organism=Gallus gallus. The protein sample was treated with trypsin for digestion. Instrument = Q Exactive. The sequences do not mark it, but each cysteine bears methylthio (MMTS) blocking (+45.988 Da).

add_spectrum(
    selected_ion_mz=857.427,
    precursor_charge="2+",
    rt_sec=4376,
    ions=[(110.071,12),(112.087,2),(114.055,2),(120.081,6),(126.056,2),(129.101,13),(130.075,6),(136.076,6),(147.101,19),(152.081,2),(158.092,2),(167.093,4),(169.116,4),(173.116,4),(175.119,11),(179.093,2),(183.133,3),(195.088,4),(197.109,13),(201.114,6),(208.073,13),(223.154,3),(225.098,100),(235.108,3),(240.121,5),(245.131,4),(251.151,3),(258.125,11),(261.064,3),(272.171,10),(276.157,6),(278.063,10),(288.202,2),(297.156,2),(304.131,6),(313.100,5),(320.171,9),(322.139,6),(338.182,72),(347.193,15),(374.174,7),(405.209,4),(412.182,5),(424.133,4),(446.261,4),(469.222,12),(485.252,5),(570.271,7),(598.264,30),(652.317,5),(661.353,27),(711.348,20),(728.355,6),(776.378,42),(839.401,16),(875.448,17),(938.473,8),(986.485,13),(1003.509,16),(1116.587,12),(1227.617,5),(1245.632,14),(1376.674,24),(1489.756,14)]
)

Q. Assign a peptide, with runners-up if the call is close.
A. SHLMEIQVN[Deamidated]GGTVAEK
Confidence: near certain, 99%

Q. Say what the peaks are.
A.
- 110.071: imm(H)
- 129.101: y1-H2O
- 223.154: HL-CO internal
- 225.098: b2
- 245.131: LM internal
- 251.151: HL internal
- 276.157: y2
- 320.171: b3-H2O
- 338.182: b3
- 347.193: y3
- 374.174: LME internal
- 446.261: y4
- 469.222: b4
- 570.271: a5
- 598.264: b5
- 661.353: y7
- 711.348: b6
- 776.378: y8
- 839.401: b7
- 875.448: y9
- 938.473: b8
- 986.485: y10-NH3
- 1003.509: y10
- 1116.587: y11
- 1227.617: y12-H2O
- 1245.632: y12
- 1376.674: y13
- 1489.756: y14

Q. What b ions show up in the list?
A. b2, b3, b4, b5, b6, b7 and b8.